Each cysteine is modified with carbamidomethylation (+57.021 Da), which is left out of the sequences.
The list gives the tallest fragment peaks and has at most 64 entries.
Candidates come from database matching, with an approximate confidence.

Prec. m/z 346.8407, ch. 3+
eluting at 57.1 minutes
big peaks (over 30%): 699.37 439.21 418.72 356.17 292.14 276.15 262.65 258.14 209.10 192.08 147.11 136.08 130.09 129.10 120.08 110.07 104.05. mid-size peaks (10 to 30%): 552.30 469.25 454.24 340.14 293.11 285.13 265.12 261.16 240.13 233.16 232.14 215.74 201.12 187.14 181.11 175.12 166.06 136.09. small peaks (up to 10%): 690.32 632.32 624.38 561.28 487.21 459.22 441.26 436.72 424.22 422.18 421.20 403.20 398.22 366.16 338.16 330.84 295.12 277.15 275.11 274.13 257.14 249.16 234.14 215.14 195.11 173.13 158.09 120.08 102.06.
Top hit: MAHFIYEK (very strong, 99%)
Elemental formula: C49H71N11O12S
Theoretical neutral mass: 1037.5004 Da
Matched intensity: 77%
Cleavages seen: 7 of 7
Peak assignments: 102.06 is E immonium, 104.05 is M immonium, 110.07 is H immonium, 120.08 is F immonium, 129.10 is y(1)-H2O, 130.09 is y(1)-NH3, 136.08 is Y immonium, 147.11 is y(1), 181.11 is int(AH-CO), 209.10 is int(AH), 233.16 is int(FI-CO), 249.16 is int(IY-CO), 257.14 is int(HF-CO), 258.14 is y(2)-H2O, 261.16 is int(FI), 265.12 is int(YE-CO), 276.15 is y(2), 277.15 is int(IY), 285.13 is int(HF), 293.11 is int(YE), 340.14 is b(3), 356.17 is int(AHF), 398.22 is int(HFI), 418.72 is y(6)^2+, 424.22 is int(FIY), 439.21 is y(3), 454.24 is y(7)^2+, 459.22 is a(4), 469.25 is int(AHFI), 487.21 is b(4), 552.30 is y(4), 561.28 is int(HFIY), 699.37 is y(5)

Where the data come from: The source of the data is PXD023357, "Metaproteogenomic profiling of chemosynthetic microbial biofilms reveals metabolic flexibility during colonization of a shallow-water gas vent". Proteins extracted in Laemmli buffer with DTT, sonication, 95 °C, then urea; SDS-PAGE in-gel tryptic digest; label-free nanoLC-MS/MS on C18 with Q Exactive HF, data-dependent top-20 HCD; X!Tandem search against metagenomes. Digestion protease: trypsin.